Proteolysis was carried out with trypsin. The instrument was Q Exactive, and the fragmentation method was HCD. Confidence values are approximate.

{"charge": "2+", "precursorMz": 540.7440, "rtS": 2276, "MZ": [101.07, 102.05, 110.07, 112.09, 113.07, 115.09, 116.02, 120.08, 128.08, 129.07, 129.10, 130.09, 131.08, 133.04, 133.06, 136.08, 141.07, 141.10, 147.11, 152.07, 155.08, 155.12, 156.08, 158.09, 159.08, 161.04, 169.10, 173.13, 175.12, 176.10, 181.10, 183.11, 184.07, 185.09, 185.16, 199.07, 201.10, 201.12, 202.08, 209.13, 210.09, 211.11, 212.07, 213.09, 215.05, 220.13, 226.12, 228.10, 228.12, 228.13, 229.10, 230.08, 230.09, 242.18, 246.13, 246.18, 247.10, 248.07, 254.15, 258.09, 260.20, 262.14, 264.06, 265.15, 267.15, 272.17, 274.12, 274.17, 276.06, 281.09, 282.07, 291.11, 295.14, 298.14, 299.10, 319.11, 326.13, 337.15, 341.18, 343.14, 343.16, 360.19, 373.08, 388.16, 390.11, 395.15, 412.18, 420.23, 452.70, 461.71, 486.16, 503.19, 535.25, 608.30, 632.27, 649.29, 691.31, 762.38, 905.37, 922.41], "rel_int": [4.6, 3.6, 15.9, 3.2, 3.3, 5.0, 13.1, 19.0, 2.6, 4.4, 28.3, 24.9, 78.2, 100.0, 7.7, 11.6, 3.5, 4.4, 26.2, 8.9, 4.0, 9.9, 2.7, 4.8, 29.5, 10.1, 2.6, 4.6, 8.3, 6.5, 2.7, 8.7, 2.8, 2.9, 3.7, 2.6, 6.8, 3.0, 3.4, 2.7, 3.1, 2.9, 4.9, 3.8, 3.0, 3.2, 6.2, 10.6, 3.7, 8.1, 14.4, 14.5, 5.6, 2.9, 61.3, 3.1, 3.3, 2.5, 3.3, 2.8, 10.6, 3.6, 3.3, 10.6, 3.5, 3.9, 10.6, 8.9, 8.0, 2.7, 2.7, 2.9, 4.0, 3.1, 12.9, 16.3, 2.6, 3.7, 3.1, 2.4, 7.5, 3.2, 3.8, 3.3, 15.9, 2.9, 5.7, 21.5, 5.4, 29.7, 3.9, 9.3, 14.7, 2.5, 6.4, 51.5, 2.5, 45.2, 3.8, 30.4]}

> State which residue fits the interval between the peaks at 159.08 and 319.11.
The distance between the peaks is 160.03, which fits the residue mass of cysteine (C) with carbamidomethylation, 160.03.

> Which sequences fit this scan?
1. SAC[+57.0215]LNDC[+57.0215]LK (confidence 99%)

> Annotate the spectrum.
147.11 y1 +K | 260.20 y2 +L | 420.23 y3 +C[+57.0215] | 535.25 y4 +D | 649.29 y5 +N | 762.38 y6 +L | 922.41 y7 +C[+57.0215] | 461.71 y7^2 | 159.08 b2 +SA | 319.11 b3 +C[+57.0215] | 129.10 y1-H2O | 130.09 y1-NH3 | 242.18 y2-H2O | 632.27 y5-NH3 | 905.37 y7-NH3 | 452.70 y7-H2O^2 | 141.07 b2-H2O | 131.08 a2 | 291.11 a3 | 343.16 int LND | 388.16 int C[+57.0215]LN | 390.11 int NDC[+57.0215] | 503.19 int C[+57.0215]LND | 133.04 immonium C(cam)